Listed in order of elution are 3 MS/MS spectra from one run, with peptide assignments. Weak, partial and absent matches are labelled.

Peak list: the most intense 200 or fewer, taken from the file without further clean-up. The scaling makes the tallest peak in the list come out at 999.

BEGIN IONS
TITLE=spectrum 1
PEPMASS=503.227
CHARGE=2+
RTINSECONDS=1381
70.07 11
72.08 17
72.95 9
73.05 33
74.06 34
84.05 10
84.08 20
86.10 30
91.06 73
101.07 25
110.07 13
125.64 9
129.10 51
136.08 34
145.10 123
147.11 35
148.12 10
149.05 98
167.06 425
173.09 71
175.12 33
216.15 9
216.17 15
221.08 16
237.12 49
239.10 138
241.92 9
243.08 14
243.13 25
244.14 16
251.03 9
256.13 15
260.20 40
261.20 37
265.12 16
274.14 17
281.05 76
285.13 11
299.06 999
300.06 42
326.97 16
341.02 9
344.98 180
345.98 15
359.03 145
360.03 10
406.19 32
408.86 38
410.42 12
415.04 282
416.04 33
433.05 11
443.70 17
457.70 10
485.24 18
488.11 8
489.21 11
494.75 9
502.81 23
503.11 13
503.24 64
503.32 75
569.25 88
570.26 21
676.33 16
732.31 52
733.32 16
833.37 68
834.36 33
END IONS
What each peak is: 74.06 (a(1)); 136.08 (imm Y); 145.10 (a(2)); 173.09 (b(2)); 175.12 (y(1)); 256.13 (b(3)-H2O); 274.14 (b(3)); 285.13 (y(4)²⁺); 406.19 (y(3)); 443.70 (y(7)-H2O²⁺); 569.25 (y(4)); 570.26 (y(4)+i); 732.31 (y(5)); 733.32 (y(5)+i); 833.37 (y(6))
What it could be:
* TATYYC(+57.02)AR, probability 0.75

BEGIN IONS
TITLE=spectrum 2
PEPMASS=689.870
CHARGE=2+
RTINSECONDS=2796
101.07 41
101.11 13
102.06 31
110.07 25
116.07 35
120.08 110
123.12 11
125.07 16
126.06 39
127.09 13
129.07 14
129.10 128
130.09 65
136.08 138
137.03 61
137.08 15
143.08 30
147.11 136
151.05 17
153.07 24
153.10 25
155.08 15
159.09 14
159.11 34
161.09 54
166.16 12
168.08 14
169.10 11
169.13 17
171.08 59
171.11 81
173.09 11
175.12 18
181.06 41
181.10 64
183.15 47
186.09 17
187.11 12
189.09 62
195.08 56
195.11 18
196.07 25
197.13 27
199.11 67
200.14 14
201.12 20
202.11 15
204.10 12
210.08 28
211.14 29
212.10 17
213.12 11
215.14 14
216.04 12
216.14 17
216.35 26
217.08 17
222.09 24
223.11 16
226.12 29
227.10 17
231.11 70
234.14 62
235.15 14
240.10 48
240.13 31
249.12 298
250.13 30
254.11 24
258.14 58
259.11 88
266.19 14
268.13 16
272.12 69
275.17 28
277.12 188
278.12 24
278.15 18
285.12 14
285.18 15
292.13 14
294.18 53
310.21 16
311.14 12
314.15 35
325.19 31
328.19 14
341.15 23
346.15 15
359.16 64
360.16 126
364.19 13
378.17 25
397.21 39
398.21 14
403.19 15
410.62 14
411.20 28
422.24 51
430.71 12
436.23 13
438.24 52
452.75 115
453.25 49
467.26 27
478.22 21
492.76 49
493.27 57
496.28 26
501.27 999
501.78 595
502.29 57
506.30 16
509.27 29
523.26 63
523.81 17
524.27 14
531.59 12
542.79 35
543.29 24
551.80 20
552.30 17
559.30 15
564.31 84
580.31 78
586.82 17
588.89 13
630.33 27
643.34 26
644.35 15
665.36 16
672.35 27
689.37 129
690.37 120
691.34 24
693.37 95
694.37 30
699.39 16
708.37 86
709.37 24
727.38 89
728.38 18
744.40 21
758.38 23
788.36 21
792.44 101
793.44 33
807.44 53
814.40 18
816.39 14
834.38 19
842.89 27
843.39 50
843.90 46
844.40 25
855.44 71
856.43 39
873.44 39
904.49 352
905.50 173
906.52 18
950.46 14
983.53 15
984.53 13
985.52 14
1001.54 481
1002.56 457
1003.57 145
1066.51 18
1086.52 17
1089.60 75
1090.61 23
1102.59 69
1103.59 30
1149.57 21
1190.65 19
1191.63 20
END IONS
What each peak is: 120.08 (imm F); 161.09 (a(2)); 171.08 (b(2)-H2O); 175.12 (y(1)); 189.09 (b(2)); 272.12 (b(3)-H2O); 359.16 (b(4)-H2O); 436.23 (y(3)); 523.26 (y(4)); 586.82 (y(10)-H2O²⁺); 693.37 (y(5)); 694.37 (y(5)+i); 792.44 (y(6)); 793.44 (y(6)+i); 1089.60 (y(9)); 1090.61 (y(9)+i); 1190.65 (y(10))
What it could be:
* TSTSPIVK(+42.01)SFNR, probability 0.75

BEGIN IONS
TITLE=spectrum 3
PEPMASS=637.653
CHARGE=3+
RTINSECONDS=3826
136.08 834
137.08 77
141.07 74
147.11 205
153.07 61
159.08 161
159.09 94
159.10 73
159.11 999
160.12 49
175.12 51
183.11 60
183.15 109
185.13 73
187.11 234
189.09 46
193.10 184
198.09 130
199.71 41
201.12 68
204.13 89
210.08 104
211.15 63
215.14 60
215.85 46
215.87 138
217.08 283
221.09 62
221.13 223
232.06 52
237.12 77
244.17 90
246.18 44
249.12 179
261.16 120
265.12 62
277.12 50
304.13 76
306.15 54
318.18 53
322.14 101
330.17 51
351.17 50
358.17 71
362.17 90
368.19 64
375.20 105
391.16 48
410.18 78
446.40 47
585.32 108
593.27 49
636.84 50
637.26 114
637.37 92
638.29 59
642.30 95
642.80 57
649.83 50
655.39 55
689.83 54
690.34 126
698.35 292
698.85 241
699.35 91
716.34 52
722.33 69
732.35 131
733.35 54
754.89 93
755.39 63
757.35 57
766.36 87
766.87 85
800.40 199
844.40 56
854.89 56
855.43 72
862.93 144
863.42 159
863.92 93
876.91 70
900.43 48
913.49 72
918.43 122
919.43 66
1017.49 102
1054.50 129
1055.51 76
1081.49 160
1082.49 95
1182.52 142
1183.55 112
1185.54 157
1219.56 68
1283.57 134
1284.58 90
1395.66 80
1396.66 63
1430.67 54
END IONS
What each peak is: 159.09 (imm W); 159.11 (a(2)); 160.12 (a(2)+i); 187.11 (b(2)); 204.13 (y(1)); 261.16 (y(2)); 330.17 (int. SEL); 358.17 (y(3)-NH3); 375.20 (y(3)); 593.27 (y(9)²⁺); 649.83 (y(10)²⁺); 689.83 (y(11)-NH3²⁺); 698.35 (y(11)²⁺); 698.85 (y(11)²⁺+i); 699.35 (y(11)²⁺+2i); 722.33 (int. PIMHQD); 754.89 (y(12)²⁺); 755.39 (y(12)²⁺+i); 862.93 (y(14)²⁺); 863.42 (y(14)²⁺+i); 863.92 (y(14)²⁺+2i); 900.43 (y(7)-NH3); 1054.50 (y(8)); 1055.51 (y(8)+i); 1185.54 (y(9)); 1219.56 (b(11)-H2O); 1395.66 (y(11)); 1396.66 (y(11)+i)
What it could be:
* SVSELPIMHQDWLNGK(+57.02), probability 0.45
* SVSELPIMHQD(+57.02)WLNGK, probability 0.15
Too few site-determining ions to place the modification firmly.

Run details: Sample: Mus musculus. Proteolytic enzyme: trypsin. Instrument used: Q Exactive HF. Fragmentation used: HCD.